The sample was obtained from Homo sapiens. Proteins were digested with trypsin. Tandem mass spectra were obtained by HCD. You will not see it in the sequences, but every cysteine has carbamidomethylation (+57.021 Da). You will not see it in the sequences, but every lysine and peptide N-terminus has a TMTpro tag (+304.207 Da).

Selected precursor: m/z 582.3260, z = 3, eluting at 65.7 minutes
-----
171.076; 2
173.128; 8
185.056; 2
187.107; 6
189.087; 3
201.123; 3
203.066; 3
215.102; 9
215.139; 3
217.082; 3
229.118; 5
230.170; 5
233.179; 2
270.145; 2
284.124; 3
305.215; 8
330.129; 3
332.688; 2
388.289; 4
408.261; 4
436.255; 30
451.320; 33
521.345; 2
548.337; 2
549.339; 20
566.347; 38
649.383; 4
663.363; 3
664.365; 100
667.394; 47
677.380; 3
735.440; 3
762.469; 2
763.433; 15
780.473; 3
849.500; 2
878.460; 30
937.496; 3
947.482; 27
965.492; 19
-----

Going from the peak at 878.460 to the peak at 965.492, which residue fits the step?
A difference of 87.032 is observed; it matches serine (S), residue mass 87.032.

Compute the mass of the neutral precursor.
Take the m/z, subtract 1.00728, multiply what remains by 3, and you get 1743.956 Da.

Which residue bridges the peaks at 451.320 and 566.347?
That is a gap of 115.027, so it matches aspartate (D) (residue mass 115.027).

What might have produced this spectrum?
MIDVDSLTDK
Reliability: 99%
Close rivals: none found

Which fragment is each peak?
173.128  internal SL-CO
185.056  internal DS-H2O
187.107  internal DV-CO
189.087  internal TD-CO
201.123  internal SL
203.066  internal DS
215.102  internal DV
215.139  internal LT
217.082  internal TD
229.118  internal ID
305.215  whole tag
330.129  internal DVD
408.261  a1
436.255  b1
451.320  y1
521.345  a2
548.337  y2-H2O
549.339  b2
566.347  y2
649.383  y3-H2O
664.365  b3
667.394  y3
735.440  a4
762.469  y4-H2O
763.433  b4
780.473  y4
849.500  y5-H2O
878.460  b5
937.496  a6
947.482  b6-H2O
965.492  b6

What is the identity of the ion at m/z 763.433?
The identity of the m/z 763.433 peak is b4: the first 4 residues (MIDV), charge 1+.